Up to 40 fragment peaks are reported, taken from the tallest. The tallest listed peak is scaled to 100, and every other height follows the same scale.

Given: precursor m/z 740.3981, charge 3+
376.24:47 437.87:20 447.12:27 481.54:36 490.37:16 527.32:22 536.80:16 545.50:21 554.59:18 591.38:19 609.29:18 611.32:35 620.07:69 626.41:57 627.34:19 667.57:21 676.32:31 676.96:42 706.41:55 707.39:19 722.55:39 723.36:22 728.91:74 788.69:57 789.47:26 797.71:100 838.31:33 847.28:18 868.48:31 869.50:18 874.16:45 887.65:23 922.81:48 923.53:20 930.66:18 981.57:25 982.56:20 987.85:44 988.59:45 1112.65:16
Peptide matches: {"NLDLAVLELMQSSVDNTK[TMT6plex]": "99%"}
PTMs: a TMT 6/10/11-plex tag on K18
Chemical formula: C92[13C]4H164N23[15N]O33S
Calculated mass: 2218.1718 Da
Precursor error: +0.3 ppm
Share of listed intensity explained: 50%
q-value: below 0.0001
Source protein: DNA-dependent protein kinase catalytic subunit (PRKDC, P78527)
Residues: 1574-1591
Taxon: Homo sapiens
Neutral mass: 2218.172 Da
Residues the ladder does not order: N1-A5, L7-E8, S12-V14, N16-T17
Fragment matches: 376.24 -> y1; 490.37 -> y7^2+; 527.32 -> b5; 554.59 -> y8^2+; 591.38 -> y3; 609.29 -> b6-NH3; 620.07 -> y9^2+; 626.41 -> b6; 627.34 -> b6 iso1; 667.57 -> y10-H2O^2+; 676.32 -> y10^2+; 706.41 -> y4; 707.39 -> y4 iso1; 797.71 -> y12^2+; 847.28 -> y13^2+; 868.48 -> b8; 869.50 -> b8 iso1; 922.81 -> b17^2+; 981.57 -> b9; 1112.65 -> b10

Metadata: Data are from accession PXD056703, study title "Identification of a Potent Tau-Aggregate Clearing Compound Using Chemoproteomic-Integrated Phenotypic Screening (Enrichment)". Sample species: Homo sapiens. Sample details: strain: SH-SY5Y; material: cell lysate; extract: streptavidin enrichment of probe-labelled proteins. Proteins were proteolysed with trypsin. Note that the data were acquired on Orbitrap Fusion Lumos with CID fragmentation. The fragment scans are low resolution (about ±0.5 m/z).